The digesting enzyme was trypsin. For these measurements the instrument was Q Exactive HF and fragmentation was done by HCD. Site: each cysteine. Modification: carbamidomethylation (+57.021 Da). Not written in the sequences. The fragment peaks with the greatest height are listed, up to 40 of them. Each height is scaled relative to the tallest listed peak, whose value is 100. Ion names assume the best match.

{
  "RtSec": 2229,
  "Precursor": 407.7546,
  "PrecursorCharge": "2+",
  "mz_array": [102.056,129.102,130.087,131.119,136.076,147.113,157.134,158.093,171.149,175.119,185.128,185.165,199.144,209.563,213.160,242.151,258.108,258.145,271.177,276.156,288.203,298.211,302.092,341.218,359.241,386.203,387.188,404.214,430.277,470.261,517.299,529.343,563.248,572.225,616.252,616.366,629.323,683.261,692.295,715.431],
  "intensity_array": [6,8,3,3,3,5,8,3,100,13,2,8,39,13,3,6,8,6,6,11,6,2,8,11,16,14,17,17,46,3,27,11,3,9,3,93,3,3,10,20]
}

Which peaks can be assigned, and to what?
147.113 (y1), 276.156 (y2), 404.214 (y3), 517.299 (y4), 616.366 (y5), 715.431 (y6), 199.144 (b2), 298.211 (b3), 129.102 (y1-H2O), 130.087 (y1-NH3), 258.145 (y2-H2O), 386.203 (y3-H2O), 387.188 (y3-NH3), 171.149 (a2), 185.165 (int. VI-CO), 213.160 (int. VI), 242.151 (int. IQ), 258.108 (int. QE), 341.218 (int. VIQ), 470.261 (int. VIQE), 102.056 (immonium E)

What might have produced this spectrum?
VVVIQEK (99%)
Probable co-eluting peptide: M(ox)KSAEEVAALR, 3+, precursor 407.55. Ions: 175.119 (y1), 288.203 (y2), 359.241 (y3), 430.277 (y4), 529.343 (y5), 563.248 (b5), 692.295 (b6)